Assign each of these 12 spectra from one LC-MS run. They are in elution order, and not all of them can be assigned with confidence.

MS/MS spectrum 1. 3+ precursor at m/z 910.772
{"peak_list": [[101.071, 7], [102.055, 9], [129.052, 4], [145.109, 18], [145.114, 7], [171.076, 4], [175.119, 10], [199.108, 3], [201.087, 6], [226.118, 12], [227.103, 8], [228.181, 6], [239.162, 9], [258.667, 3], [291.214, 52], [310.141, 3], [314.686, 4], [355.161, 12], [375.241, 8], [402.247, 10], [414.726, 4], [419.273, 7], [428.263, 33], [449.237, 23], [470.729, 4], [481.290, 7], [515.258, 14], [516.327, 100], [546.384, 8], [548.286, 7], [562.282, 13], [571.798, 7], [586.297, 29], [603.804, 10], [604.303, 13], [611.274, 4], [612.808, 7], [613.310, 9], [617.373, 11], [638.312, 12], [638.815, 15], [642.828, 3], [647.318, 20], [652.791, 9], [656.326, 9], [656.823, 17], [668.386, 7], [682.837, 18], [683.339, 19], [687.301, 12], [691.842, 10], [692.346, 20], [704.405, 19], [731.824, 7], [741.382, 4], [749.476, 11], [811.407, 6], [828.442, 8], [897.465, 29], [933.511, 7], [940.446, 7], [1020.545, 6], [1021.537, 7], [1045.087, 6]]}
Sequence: [+144.1021]-AQQRAES[+79.9663]PETSAVESTQSTPQK[+144.1021] via the M+2 peak
Confidence in the match: 0.99
Assignments: 291.21 -> y1; 419.27 -> y2; 516.33 -> y3; 258.67 -> y3 2+; 617.37 -> y4; 704.41 -> y5; 933.51 -> y7; 1020.55 -> y8; 314.69 -> b4 2+; 828.44 -> b6; 414.73 -> b6 2+; 611.27 -> b9 2+; 402.25 -> y2-NH3; 897.47 -> b7-H3PO4; 449.24 -> b7-H3PO4 2+; 562.28 -> b9-H3PO4 2+; 612.81 -> b10-H3PO4 2+; 652.79 -> b10-H2O 2+; 656.33 -> b11-H3PO4 2+; 691.84 -> b12-H3PO4 2+; 731.82 -> b12-H2O 2+; 741.38 -> b13-H3PO4 2+; 199.11 -> int TP; 201.09 -> int AE; 226.12 -> int PQ; 227.10 -> int PE; 101.07 -> Imm-Q; 102.06 -> Imm-E; 145.11 -> intact tag; 613.31 -> b10-H3PO4 2+ M+1; 656.82 -> b11-H3PO4 2+ M+1; 692.35 -> b12-H3PO4 2+ M+1

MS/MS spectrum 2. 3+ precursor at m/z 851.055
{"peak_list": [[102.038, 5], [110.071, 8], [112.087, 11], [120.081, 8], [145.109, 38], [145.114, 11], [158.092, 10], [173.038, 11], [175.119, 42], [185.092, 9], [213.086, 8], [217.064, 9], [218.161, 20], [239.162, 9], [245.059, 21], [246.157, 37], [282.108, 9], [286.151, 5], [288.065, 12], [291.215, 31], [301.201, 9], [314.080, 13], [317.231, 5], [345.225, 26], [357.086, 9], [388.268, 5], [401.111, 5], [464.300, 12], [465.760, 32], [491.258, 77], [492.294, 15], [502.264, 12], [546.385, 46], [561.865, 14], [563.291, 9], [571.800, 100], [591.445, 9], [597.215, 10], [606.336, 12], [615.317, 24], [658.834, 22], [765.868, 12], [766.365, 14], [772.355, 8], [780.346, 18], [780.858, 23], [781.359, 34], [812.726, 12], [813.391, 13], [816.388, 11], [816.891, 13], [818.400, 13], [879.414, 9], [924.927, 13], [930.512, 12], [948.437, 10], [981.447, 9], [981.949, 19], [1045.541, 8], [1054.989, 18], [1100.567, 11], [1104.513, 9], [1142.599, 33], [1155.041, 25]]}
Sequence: [+144.1021]-TVFNSETPS[+79.9663]RQNSVSSN[+0.9840]TSQR
Confidence in the match: 0.65
Assignments: 175.12 -> y1; 491.26 -> y4; 780.35 -> y7; 879.41 -> y8; 246.16 -> b1; 345.23 -> b2; 492.29 -> b3; 606.34 -> b4; 158.09 -> y1-NH3; 286.15 -> y2-NH3; 948.44 -> y9-H2O; 765.87 -> y14-H3PO4 2+; 816.39 -> y15-H3PO4 2+; 981.45 -> y18-H3PO4 2+; 1054.99 -> y19-H3PO4 2+; 1104.51 -> y20-H3PO4 2+; 218.16 -> a1; 317.23 -> a2; 464.30 -> a3; 818.40 -> parent-H3PO4 3+; 112.09 -> Imm-R-NH3; 120.08 -> Imm-F; 145.11 -> intact tag; 766.37 -> y14-H3PO4 2+ M+1; 816.89 -> y15-H3PO4 2+ M+1; 981.95 -> y18-H3PO4 2+ M+1

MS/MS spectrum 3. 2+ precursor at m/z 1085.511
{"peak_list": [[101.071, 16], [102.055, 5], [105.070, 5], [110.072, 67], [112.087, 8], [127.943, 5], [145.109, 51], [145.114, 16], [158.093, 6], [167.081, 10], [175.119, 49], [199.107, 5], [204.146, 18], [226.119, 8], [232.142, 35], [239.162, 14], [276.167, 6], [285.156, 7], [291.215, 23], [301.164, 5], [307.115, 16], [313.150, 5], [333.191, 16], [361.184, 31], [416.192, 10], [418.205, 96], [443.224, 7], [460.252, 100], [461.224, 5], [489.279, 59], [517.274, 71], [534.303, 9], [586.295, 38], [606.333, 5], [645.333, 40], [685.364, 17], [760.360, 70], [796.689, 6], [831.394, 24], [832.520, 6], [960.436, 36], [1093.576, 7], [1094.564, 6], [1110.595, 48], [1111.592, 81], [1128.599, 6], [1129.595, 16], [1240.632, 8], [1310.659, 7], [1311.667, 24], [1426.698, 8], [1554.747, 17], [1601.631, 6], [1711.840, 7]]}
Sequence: [+144.1021]-SEGVQDAEPQSLVGS[+79.9663]PSTR via the M+2 peak
Confidence in the match: 0.99
Assignments: 175.12 -> y1; 276.17 -> y2; 460.25 -> y4; 232.14 -> b1; 361.18 -> b2; 418.21 -> b3; 517.27 -> b4; 645.33 -> b5; 760.36 -> b6; 831.39 -> b7; 960.44 -> b8; 158.09 -> y1-NH3; 443.22 -> y4-NH3; 586.30 -> y6-H3PO4; 685.36 -> y7-H3PO4; 1110.60 -> y11-H3PO4; 204.15 -> a1; 333.19 -> a2; 489.28 -> a4; 226.12 -> int PQ; 285.16 -> int GVQ; 313.15 -> int PQS; 101.07 -> Imm-Q; 102.06 -> Imm-E; 112.09 -> Imm-R-NH3; 145.11 -> intact tag; 1111.59 -> y11-H3PO4 M+1

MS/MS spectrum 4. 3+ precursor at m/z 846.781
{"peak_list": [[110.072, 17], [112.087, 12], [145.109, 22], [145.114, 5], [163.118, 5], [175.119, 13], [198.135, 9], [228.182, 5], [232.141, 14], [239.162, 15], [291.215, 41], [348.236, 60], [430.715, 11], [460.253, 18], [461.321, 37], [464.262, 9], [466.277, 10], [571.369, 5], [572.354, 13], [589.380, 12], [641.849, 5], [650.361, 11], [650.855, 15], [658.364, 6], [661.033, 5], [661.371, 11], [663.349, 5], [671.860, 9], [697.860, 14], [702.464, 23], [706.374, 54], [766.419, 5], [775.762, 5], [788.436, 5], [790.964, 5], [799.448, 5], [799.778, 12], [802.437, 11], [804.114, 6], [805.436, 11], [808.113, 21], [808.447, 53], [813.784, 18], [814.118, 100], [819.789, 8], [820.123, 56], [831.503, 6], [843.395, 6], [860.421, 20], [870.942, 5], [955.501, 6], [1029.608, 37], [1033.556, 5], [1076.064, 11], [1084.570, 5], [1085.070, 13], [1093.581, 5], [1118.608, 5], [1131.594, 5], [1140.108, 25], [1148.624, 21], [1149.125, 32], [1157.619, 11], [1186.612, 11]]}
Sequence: [+144.1021]-SVEERDVINRS[+79.9663]PTQLQLGK[+144.1021] via the M+1 peak
Confidence in the match: 0.95
Assignments: 291.22 -> y1; 348.24 -> y2; 461.32 -> y3; 589.38 -> y4; 702.46 -> y5; 232.14 -> b1; 460.25 -> b3; 860.42 -> b6; 430.72 -> b6 2+; 1186.61 -> b9; 671.86 -> b10 2+; 571.37 -> y4-H2O; 572.35 -> y4-NH3; 843.40 -> b6-NH3; 663.35 -> b10-NH3 2+; 706.37 -> b11-H3PO4 2+; 813.78 -> parent-H3PO4 3+; 112.09 -> Imm-R-NH3; 145.11 -> intact tag; 814.12 -> parent-H3PO4 3+ M+1

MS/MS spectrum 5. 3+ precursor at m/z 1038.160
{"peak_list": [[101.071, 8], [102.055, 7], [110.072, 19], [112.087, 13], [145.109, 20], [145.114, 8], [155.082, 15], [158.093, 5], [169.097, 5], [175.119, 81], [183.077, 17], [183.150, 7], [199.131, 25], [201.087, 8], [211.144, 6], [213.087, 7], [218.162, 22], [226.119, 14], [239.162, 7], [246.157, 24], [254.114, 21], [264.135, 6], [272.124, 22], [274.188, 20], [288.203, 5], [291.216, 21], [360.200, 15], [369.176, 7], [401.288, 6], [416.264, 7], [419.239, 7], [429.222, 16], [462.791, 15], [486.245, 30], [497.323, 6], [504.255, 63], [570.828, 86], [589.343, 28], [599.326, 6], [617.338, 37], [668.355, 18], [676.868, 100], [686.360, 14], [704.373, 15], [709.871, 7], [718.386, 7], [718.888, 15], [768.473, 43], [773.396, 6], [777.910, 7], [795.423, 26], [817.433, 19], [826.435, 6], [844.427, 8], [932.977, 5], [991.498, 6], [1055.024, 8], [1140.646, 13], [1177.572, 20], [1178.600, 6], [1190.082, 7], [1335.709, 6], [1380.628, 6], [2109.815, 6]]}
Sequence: [+144.1021]-TNSGISSASGGSTEPTT[+79.9663]PDSERPAQALLR via the M+1 peak
Confidence in the match: 0.90
Assignments: 175.12 -> y1; 288.20 -> y2; 401.29 -> y3; 768.47 -> y7; 462.79 -> y8 2+; 1140.65 -> y10; 570.83 -> y10 2+; 676.87 -> y12 2+; 246.16 -> b1; 360.20 -> b2; 504.26 -> b4; 617.34 -> b5; 704.37 -> b6; 1380.63 -> b14; 158.09 -> y1-NH3; 1335.71 -> y12-NH3; 668.36 -> y12-NH3 2+; 718.39 -> y13-H3PO4 2+; 817.43 -> y15-H3PO4 2+; 429.22 -> b3-H2O; 486.25 -> b4-H2O; 599.33 -> b5-H2O; 686.36 -> b6-H2O; 773.40 -> b7-H2O; 844.43 -> b8-H2O; 218.16 -> a1; 419.24 -> a3; 589.34 -> a5; 169.10 -> int PA; 213.09 -> int PD; 101.07 -> Imm-Q; 102.06 -> Imm-E; 112.09 -> Imm-R-NH3; 145.11 -> intact tag; 718.89 -> y13-H3PO4 2+ M+1

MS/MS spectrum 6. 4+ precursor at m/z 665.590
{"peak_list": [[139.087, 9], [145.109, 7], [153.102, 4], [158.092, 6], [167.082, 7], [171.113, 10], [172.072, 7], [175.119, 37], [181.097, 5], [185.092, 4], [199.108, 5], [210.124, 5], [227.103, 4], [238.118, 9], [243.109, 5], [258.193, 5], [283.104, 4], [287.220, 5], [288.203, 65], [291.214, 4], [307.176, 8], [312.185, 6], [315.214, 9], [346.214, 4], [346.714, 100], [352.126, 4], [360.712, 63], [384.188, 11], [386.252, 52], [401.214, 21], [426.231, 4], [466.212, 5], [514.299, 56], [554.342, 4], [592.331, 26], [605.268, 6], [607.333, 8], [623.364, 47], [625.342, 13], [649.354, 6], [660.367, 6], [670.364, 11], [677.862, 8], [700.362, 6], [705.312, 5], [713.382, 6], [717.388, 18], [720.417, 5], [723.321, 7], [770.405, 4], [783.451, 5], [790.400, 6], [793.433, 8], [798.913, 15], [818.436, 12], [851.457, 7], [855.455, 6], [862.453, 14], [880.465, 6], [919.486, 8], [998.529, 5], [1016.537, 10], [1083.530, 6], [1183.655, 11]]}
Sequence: [+144.1021]-GIAPAS[+79.9663]PMLGNAGNPNK[+144.1021]ADIPER via the M+1 peak
Confidence in the match: 0.99
Assignments: 175.12 -> y1; 401.21 -> y3; 514.30 -> y4; 700.36 -> y6; 1183.66 -> y9; 592.33 -> y9 2+; 649.35 -> y10 2+; 677.86 -> y11 2+; 713.38 -> y12 2+; 770.41 -> y13 2+; 798.91 -> y14 2+; 855.46 -> y15 2+; 315.21 -> b2; 386.25 -> b3; 554.34 -> b5; 158.09 -> y1-NH3; 384.19 -> y3-NH3; 790.40 -> y14-NH3 2+; 623.36 -> b6-H3PO4; 720.42 -> b7-H3PO4; 851.46 -> b8-H3PO4; 287.22 -> a2; 171.11 -> int LG; 172.07 -> int GN; 199.11 -> int PE-CO; 227.10 -> int PE; 243.11 -> int GNA; 670.36 -> int PNK[+144.1021]AD; 783.45 -> int PNK[+144.1021]ADI; 145.11 -> intact tag

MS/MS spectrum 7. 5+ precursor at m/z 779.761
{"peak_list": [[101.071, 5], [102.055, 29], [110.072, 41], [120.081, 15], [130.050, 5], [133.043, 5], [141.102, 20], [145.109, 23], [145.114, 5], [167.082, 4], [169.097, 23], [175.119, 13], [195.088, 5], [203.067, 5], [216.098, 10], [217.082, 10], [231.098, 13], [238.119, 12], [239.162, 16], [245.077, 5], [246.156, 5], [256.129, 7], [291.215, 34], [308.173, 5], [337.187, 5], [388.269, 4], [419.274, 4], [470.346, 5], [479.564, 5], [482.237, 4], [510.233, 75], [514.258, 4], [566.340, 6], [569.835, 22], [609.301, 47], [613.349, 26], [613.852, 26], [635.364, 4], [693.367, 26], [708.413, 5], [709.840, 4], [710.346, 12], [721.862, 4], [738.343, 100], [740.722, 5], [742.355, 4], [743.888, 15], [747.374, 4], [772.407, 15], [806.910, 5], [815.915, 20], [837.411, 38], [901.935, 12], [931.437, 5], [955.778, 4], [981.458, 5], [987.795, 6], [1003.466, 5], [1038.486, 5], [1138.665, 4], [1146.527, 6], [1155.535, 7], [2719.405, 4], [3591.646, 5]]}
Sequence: [+144.1021]-YSDVEVPASVTGHSFASDGDSGTC[+57.0215]SPLRHS[+79.9663]FQK[+144.1021] via the M+1 peak
Confidence in the match: 0.99
Assignments: 291.22 -> y1; 419.27 -> y2; 566.34 -> y3; 742.36 -> y10 2+; 308.17 -> b1; 510.23 -> b3; 609.30 -> b4; 738.34 -> b5; 837.41 -> b6; 635.36 -> y4-H3PO4; 1138.67 -> y8-H3PO4; 569.84 -> y8-H3PO4 2+; 613.35 -> y9-H3PO4 2+; 693.37 -> y10-H3PO4 2+; 743.89 -> y11-H3PO4 2+; 815.92 -> y13-H3PO4 2+; 901.94 -> y15-H3PO4 2+; 1038.49 -> y18-H3PO4 2+; 482.24 -> a3; 710.35 -> a5; 141.10 -> int PA-CO; 169.10 -> int PA; 195.09 -> int GH; 203.07 -> int SD; 238.12 -> int PAS-H2O; 256.13 -> int PAS; 101.07 -> Imm-Q; 102.06 -> Imm-E; 110.07 -> Imm-H; 120.08 -> Imm-F; 133.04 -> Imm-C(cam); 145.11 -> intact tag; 613.85 -> y9-H3PO4 2+ M+1

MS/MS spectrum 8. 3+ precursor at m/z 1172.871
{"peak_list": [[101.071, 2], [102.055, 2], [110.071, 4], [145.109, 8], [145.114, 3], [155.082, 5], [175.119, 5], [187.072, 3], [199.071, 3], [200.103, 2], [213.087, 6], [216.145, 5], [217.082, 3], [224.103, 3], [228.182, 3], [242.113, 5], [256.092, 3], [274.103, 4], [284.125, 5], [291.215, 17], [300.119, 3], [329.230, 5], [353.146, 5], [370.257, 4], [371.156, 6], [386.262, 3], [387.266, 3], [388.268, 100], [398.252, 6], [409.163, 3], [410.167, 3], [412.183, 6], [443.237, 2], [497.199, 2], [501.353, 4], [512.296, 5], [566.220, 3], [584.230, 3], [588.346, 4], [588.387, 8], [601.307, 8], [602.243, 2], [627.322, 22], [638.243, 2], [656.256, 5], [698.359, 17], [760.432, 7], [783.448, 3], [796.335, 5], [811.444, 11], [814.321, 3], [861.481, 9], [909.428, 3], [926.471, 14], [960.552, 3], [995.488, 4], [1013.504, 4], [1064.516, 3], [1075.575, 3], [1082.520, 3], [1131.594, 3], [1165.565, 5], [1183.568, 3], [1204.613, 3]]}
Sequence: [+144.1021]-AIS[+79.9663]NDALDSSTPGSEGSSPDAQEDVTGDSLPK[+144.1021] via the M+1 peak
Confidence in the match: 0.95
Assignments: 291.22 -> y1; 388.27 -> y2; 501.35 -> y3; 588.39 -> y4; 760.43 -> y6; 861.48 -> y7; 960.55 -> y8; 1075.58 -> y9; 1204.61 -> y10; 216.15 -> b1; 329.23 -> b2; 796.34 -> b6; 909.43 -> b7; 370.26 -> y2-H2O; 398.25 -> b3-H3PO4; 512.30 -> b4-H3PO4; 627.32 -> b5-H3PO4; 698.36 -> b6-H3PO4; 811.44 -> b7-H3PO4; 926.47 -> b8-H3PO4; 1013.50 -> b9-H3PO4; 155.08 -> int PG; 187.07 -> int DA; 199.07 -> int SE-H2O; 200.10 -> int AQ; 213.09 -> int PD; 217.08 -> int SE; 224.10 -> int PGS-H2O; 242.11 -> int PGS; 256.09 -> int GSE-H2O; 274.10 -> int GSE; 284.13 -> int PDA; 300.12 -> int SPD; 371.16 -> int PGSE; 412.18 -> int PDAQ; 656.26 -> int PDAQED; 101.07 -> Imm-Q; 102.06 -> Imm-E; 145.11 -> intact tag

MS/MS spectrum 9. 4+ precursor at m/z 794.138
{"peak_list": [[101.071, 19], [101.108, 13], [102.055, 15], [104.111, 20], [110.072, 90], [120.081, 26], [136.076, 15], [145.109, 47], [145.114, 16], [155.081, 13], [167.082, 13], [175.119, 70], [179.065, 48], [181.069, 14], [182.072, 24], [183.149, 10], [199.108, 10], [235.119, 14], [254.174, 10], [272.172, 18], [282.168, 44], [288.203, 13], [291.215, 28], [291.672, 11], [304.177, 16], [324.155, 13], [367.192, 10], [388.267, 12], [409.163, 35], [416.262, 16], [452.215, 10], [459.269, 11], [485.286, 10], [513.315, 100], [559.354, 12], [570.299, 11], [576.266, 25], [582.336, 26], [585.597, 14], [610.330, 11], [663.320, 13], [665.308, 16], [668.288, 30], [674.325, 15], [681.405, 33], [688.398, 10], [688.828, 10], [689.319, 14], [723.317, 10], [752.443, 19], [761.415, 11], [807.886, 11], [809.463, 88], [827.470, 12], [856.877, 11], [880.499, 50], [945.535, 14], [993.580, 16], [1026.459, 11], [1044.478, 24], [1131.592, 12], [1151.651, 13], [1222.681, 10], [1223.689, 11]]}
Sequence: [+144.1021]-HPPEQTNGVHT[+79.9663]PPHVASALAGAVS[+79.9663]PGALR via the M+1 peak
Confidence in the match: 0.85
Runners-up: [+144.1021]-HPPEQT[+79.9663]NGVHTPPHVASALAGAVS[+79.9663]PGALR via the M+1 peak (prob. 0.10)
These differ only in where the modification sits.
Assignments under the best match: 175.12 -> y1; 288.20 -> y2; 416.26 -> y4; 513.32 -> y5; 282.17 -> b1; 367.19 -> b5 2+; 582.34 -> y6-H3PO4; 291.67 -> y6-H3PO4 2+; 681.41 -> y7-H3PO4; 752.44 -> y8-H3PO4; 809.46 -> y9-H3PO4; 880.50 -> y10-H3PO4; 993.58 -> y11-H3PO4; 1151.65 -> y13-H3PO4; 1222.68 -> y14-H3PO4; 254.17 -> a1; 155.08 -> int PG; 235.12 -> int PH; 324.16 -> int PPE; 452.22 -> int PPEQ; 101.07 -> Imm-Q; 102.06 -> Imm-E; 110.07 -> Imm-H; 145.11 -> intact tag; 1223.69 -> y14-H3PO4 M+1

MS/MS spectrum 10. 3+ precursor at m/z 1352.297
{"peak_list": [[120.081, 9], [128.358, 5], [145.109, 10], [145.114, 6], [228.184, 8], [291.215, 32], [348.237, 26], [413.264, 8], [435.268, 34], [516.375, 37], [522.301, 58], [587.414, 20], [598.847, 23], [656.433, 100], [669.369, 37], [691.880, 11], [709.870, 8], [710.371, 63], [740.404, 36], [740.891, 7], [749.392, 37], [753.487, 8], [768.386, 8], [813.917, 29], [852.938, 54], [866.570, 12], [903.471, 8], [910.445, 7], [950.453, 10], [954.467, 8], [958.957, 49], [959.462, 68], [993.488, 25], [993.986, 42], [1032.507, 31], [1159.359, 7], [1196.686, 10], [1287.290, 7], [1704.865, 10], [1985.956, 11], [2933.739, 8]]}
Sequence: [+144.1021]-VK[+144.1021]AS[+79.9663]PITNDGEDEFVPS[+79.9663]DGLDK[+144.1021]DEYAFSSGK[+144.1021] via the M+1 peak
Confidence in the match: 0.95
Runners-up: [+144.1021]-VK[+144.1021]ASPIT[+79.9663]NDGEDEFVPS[+79.9663]DGLDK[+144.1021]DEYAFSSGK[+144.1021] via the M+1 peak (prob. 0.05)
These differ only in where the modification sits.
Assignments under the best match: 291.22 -> y1; 348.24 -> y2; 435.27 -> y3; 522.30 -> y4; 669.37 -> y5; 740.40 -> y6; 903.47 -> y7; 1032.51 -> y8; 710.37 -> y10 2+; 1704.87 -> y13; 852.94 -> y13 2+; 910.45 -> y14 2+; 516.38 -> b2; 587.41 -> b3; 1985.96 -> y16-H3PO4; 993.49 -> y16-H3PO4 2+; 656.43 -> b4-H3PO4; 753.49 -> b5-H3PO4; 866.57 -> b6-H3PO4; 1196.69 -> b9-H3PO4; 598.85 -> b9-H3PO4 2+; 691.88 -> b11-H3PO4 2+; 749.39 -> b12-H3PO4 2+; 813.92 -> b13-H3PO4 2+; 120.08 -> Imm-F; 145.11 -> intact tag; 993.99 -> y16-H3PO4 2+ M+1

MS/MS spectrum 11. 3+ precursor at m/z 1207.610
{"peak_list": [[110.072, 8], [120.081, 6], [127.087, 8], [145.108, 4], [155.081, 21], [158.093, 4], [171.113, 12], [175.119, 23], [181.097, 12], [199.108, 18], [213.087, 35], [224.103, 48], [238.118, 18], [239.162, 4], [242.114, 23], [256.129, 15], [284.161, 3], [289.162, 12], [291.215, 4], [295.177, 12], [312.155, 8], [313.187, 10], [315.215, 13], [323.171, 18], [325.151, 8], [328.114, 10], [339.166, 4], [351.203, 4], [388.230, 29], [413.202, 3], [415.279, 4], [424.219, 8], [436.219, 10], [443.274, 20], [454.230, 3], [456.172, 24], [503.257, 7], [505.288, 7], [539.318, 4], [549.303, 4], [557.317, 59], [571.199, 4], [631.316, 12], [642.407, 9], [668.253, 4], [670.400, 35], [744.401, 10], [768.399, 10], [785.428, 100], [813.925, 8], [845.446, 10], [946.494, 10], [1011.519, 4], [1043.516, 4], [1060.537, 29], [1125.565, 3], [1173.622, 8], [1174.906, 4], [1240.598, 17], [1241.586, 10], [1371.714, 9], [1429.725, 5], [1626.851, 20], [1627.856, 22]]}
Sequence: [+144.1021]-GLQNIDPENDPDVTPGSVPTGPTINTTIQDVNR via the M+2 peak
Confidence in the match: 0.99
Assignments: 175.12 -> y1; 289.16 -> y2; 388.23 -> y3; 503.26 -> y4; 631.32 -> y5; 744.40 -> y6; 845.45 -> y7; 946.49 -> y8; 1060.54 -> y9; 1173.62 -> y10; 1371.71 -> y12; 1626.85 -> y15; 813.93 -> y15 2+; 315.22 -> b2; 443.27 -> b3; 557.32 -> b4; 670.40 -> b5; 785.43 -> b6; 1011.52 -> b8; 1125.57 -> b9; 1240.60 -> b10; 158.09 -> y1-NH3; 1043.52 -> y9-NH3; 768.40 -> b6-NH3; 415.28 -> a3; 642.41 -> a5; 127.09 -> int PG-CO; 155.08 -> int PG; 171.11 -> int TP-CO; 181.10 -> int TP-H2O; 199.11 -> int TP; 213.09 -> int DP; 224.10 -> int PGS-H2O; 238.12 -> int TPG-H2O; 242.11 -> int PGS; 256.13 -> int TPG; 284.16 -> int SVP; 312.16 -> int PDV; 328.11 -> int DPD; 413.20 -> int PDVT; 454.23 -> int PTGPT; 456.17 -> int DPEN; 668.25 -> int PENDPD; 145.11 -> intact tag; 1627.86 -> y15 M+1

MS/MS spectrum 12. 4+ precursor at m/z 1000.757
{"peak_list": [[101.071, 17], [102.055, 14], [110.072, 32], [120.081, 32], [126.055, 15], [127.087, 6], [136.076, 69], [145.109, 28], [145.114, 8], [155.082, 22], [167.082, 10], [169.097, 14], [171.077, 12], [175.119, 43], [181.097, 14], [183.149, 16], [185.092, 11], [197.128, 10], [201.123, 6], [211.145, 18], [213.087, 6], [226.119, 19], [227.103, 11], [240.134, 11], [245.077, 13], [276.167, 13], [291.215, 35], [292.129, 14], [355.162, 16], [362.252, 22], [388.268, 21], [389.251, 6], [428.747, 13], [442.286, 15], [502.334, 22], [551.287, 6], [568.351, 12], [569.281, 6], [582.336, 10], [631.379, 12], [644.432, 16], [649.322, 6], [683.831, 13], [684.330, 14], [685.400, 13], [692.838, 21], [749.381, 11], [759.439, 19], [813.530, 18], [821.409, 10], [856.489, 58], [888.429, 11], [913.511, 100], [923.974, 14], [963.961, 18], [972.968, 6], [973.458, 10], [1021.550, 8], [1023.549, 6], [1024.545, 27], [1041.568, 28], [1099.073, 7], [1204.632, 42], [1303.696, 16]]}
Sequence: [+144.1021]-K[+144.1021]SSLTQSNTS[+79.9663]LGSDSTLSSTSGSLVYQGPGAELLTR via the M+2 peak
Confidence in the match: 0.10
Runners-up: [+144.1021]-K[+144.1021]SSLTQSNTSLGS[+79.9663]DSTLSSTSGSLVYQGPGAELLTR via the M+2 peak (prob. 0.10); [+144.1021]-K[+144.1021]SSLTQSNTSLGSDS[+79.9663]TLSSTSGSLVYQGPGAELLTR via the M+2 peak (prob. 0.05); [+144.1021]-K[+144.1021]SSLTQS[+79.9663]NTSLGSDSTLSSTSGSLVYQGPGAELLTR via the M+2 peak (prob. 0.05)
These differ only in where the modification sits.
Assignments under the best match: 175.12 -> y1; 276.17 -> y2; 389.25 -> y3; 502.33 -> y4; 631.38 -> y5; 759.44 -> y7; 856.49 -> y8; 428.75 -> y8 2+; 913.51 -> y9; 1041.57 -> y10; 1204.63 -> y11; 1303.70 -> y12; 1024.55 -> y10-NH3; 692.84 -> b10-H2O 2+; 749.38 -> b11-H2O 2+; 821.41 -> b13-H2O 2+; 972.97 -> b16-H2O 2+; 973.46 -> b16-NH3 2+; 127.09 -> int GP-CO; 155.08 -> int GP; 201.12 -> int SL; 226.12 -> int PGA; 292.13 -> int YQ; 355.16 -> int PGAE; 101.07 -> Imm-Q; 102.06 -> Imm-E; 136.08 -> Imm-Y; 145.11 -> intact tag

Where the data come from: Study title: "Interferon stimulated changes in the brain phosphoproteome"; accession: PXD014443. Sample origin: Mus musculus. Experimental condition: material: primary astrocytes; extract: singly phosphorylated peptides; fraction: 2. The protease used was trypsin. The mass spectrometer was Q Exactive.